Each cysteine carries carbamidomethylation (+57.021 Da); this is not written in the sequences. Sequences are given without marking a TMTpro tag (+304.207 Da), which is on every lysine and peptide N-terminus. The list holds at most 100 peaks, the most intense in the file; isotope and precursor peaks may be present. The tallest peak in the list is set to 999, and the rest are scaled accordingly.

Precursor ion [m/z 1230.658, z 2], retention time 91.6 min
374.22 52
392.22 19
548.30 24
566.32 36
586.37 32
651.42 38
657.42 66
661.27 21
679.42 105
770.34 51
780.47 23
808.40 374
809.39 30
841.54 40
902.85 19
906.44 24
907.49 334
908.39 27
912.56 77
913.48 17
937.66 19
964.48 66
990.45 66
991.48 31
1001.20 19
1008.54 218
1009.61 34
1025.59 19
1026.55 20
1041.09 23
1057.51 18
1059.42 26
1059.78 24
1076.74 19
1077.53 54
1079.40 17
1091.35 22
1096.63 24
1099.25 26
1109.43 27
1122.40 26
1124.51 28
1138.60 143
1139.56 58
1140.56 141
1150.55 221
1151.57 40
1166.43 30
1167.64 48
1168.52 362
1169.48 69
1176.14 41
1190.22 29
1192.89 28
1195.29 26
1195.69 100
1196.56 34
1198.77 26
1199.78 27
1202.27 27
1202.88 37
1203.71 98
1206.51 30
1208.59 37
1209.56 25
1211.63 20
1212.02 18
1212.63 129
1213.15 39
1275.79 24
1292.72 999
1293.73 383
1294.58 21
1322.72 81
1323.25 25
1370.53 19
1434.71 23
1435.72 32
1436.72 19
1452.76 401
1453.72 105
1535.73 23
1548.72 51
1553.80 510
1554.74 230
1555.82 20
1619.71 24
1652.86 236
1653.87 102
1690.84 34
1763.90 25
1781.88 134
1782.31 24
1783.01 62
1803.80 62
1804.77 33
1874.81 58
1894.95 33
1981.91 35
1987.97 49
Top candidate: SSSLEVTCPGPEAALALVGAAR (confidence 0.99)
Modifications: only the fixed ones | Monoisotopic mass: 2459.3015 Da | Matched intensity: 81% | Bond coverage: 16 of 21 | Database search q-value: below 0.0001 | Order not shown by the fragments: P11-E12, G19-R22
Interpreted peaks: 374.22: y4, 586.37: y6 +LV, 657.42: y7 +A, 770.34: y8 +L, 841.54: y9 +A, 912.56: y10 +A, 1138.60: y12 +PE, 1195.69: y13 +G, 1292.72: y14 +P, 1452.76: y15 +C, 1553.80: y16 +T, 1652.86: y17 +V, 1781.88: y18 +E, 1894.95: y19 +L, 392.22: b1 +S, 566.32: b3 +SS, 679.42: b4 +L, 808.40: b5 +E, 907.49: b6 +V, 1008.54: b7 +T, 1168.52: b8 +C, 1322.72: b10 +PG, 1548.72: b12 +PE, 1619.71: b13 +A, 1690.84: b14 +A, 1803.80: b15 +L, 1874.81: b16 +A, 1987.97: b17 +L, 1275.79: y14-NH3, 1434.71: y15-H2O, 1435.72: y15-NH3, 1535.73: y16-H2O, 1763.90: y18-H2O, 548.30: b3-H2O, 990.45: b7-H2O, 1150.55: b8-H2O, 651.42: a4, 780.47: a5, 1140.56: a8, 809.39: b5 iso1, 908.39: b6 iso1, 913.48: y10 iso1, 1009.61: b7 iso1, 1139.56: y12 iso1, 1169.48: b8 iso1, 1196.56: y13 iso1, 1293.73: y14 iso1, 1436.72: y15-NH3 iso1, 1453.72: y15 iso1, 1554.74: y16 iso1, 1653.87: y17 iso1, 1804.77: b15 iso1

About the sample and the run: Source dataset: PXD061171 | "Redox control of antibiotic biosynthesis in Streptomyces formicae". Sample organism: Streptomyces formicae. Proteins were subjected to digestion with trypsin. For these measurements the instrument was Orbitrap Eclipse and fragmentation was done by CID. MS2 resolution: low (0.5 m/z tolerance).